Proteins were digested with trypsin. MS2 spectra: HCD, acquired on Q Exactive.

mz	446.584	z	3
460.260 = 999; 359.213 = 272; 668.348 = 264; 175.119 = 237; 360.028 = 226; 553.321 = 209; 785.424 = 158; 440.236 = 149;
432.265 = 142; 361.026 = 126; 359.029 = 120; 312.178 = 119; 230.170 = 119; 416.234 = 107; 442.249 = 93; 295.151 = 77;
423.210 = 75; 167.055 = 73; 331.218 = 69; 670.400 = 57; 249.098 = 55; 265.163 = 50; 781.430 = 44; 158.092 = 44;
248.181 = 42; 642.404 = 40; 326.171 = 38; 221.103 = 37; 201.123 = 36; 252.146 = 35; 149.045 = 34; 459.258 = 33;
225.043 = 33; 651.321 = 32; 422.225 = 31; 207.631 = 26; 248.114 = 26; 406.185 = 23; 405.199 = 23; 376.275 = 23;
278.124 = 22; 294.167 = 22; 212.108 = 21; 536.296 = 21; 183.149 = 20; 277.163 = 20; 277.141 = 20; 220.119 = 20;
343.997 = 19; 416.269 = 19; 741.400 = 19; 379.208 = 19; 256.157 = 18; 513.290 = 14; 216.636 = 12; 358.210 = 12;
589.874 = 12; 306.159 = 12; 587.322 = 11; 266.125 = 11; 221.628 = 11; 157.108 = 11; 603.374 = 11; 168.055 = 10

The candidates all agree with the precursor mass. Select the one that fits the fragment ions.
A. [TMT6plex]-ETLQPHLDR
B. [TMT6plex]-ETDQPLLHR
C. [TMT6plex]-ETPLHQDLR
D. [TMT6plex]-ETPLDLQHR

[TMT6plex]-ETPLDLQHR, option D.

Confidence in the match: almost certain
Annotation:
157.11 → y1-H2O
158.09 → y1-NH3
175.12 → y1
212.11 → y3-NH3++
230.17 → tag ion
266.13 → int. QH
277.16 → y4++
294.17 → y2-H2O
295.15 → y2-NH3
312.18 → y2
326.17 → int. PLD
331.22 → a1
359.21 → b1
379.21 → int. LQH
422.23 → y3-H2O
423.21 → y3-NH3
432.27 → a2
440.24 → y3
442.25 → b2-H2O
460.26 → b2
536.30 → y4-NH3
553.32 → y4
642.40 → a4
651.32 → y5-NH3
668.35 → y5
670.40 → b4
781.43 → y6
785.42 → b5